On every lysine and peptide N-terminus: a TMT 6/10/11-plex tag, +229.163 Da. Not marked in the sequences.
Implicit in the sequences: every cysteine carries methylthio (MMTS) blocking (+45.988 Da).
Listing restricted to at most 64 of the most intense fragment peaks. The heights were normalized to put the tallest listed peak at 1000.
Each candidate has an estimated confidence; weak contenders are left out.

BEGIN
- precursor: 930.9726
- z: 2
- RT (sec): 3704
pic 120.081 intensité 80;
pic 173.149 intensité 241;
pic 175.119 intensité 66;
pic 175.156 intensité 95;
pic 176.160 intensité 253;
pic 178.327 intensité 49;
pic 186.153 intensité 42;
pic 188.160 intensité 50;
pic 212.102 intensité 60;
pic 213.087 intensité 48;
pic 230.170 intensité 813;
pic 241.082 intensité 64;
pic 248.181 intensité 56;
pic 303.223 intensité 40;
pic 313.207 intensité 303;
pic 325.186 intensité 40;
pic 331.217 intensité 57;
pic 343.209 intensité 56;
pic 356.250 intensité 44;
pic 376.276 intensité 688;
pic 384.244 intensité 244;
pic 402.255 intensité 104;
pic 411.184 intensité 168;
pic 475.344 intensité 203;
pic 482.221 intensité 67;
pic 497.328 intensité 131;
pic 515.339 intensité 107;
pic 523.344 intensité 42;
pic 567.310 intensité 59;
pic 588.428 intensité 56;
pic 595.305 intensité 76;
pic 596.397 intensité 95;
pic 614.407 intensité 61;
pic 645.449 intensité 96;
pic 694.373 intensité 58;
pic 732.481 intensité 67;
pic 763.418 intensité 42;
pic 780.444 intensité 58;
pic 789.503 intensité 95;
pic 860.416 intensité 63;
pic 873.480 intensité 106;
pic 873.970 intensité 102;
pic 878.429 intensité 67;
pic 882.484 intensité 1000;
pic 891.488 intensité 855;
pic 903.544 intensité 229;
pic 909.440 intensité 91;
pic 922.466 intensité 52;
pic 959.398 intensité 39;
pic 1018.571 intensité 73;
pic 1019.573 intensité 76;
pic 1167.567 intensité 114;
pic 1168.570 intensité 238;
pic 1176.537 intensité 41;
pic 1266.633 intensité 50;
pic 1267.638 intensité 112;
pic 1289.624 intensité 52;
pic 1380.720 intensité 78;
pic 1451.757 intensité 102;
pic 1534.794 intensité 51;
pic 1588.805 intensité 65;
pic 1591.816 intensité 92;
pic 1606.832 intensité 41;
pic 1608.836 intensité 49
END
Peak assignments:
376.276 y1
475.344 y2
588.428 y3
645.449 y4
732.481 y5
789.503 y6
903.544 y7
1018.571 y8
1167.567 y9
1266.633 y10
411.184 b1
482.221 b2
595.305 b3
694.373 b4
384.244 b2-H3PO4
497.328 b3-H3PO4
596.397 b4-H3PO4
860.416 b6-H3PO4
567.310 a3
922.466 parent-NH3²⁺
230.170 whole tag
1019.573 y8 iso1
Top candidate: T(ph)ALVCDNGSGLVK
Certainty: secure
Other possibilities: none close
Mods: phosphorylation on T1
Intensity explained: 41%
Cleavages seen: 12 of 12
Peptide ends: one end was not made by the enzyme

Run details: Biological source: Mus musculus. The sample: strain: C57BL/6J; material: quadriceps muscle; extract: TiO2 phosphopeptide enrichment (acetyl-lysine flow-through); sex: male; mixed groups: young, aged, aged + Corylin, pooled reference. Peptides were produced with trypsin as the protease. These spectra were measured on Orbitrap Fusion Lumos.